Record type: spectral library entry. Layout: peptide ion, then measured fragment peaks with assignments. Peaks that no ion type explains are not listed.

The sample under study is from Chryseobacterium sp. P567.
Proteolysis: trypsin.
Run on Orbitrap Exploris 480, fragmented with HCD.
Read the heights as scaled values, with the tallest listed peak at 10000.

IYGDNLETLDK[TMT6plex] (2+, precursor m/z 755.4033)
	136.076 , 6094 [immonium Y]
	173.056 , 270 [internal GD]
	200.139 , 771 [internal NL-CO]
	215.139 , 177 [internal TL]
	221.092 , 422 [internal YG]
	228.134 , 752 [internal NL]
	230.077 , 603 [internal DN]
	230.170 , 3284 [intact tag]
	243.134 , 297 [internal LE]
	249.160 , 4790 [a(2)]
	277.155 , 1401 [b(2)]
	287.099 , 1564 [internal GDN]
	334.176 , 434 [b(3)]
	336.119 , 1148 [internal YGD]
	343.161 , 348 [internal DNL]
	357.177 , 262 [internal NLE]
	376.276 , 8691 [y(1)]
	400.183 , 1013 [internal GDNL]
	449.203 , 561 [b(4)]
	450.162 , 1014 [internal YGDN]
	473.291 , 220 [y(2)-H2O]
	491.303 , 5879 [y(2)]
	535.251 , 930 [a(5)]
	545.235 , 303 [b(5)-H2O]
	546.219 , 1569 [b(5)-NH3]
	563.245 , 1259 [b(5)]
	604.386 , 4858 [y(3)]
	648.338 , 339 [a(6)]
	659.306 , 241 [b(6)-NH3]
	676.330 , 312 [b(6)]
	687.425 , 522 [y(4)-H2O]
	705.434 , 10000 [y(4)]
	816.465 , 2625 [y(5)-H2O]
	834.475 , 8594 [y(5)]
	929.547 , 237 [y(6)-H2O]
	947.560 , 2507 [y(6)]
	1044.577 , 339 [y(7)-NH3]
	1061.603 , 1276 [y(7)]
	1176.629 , 646 [y(8)]
	1215.635 , 371 [y(9)-H2O]
	1233.651 , 2725 [y(9)]
	1396.710 , 220 [y(10)]
Est. probability: 99%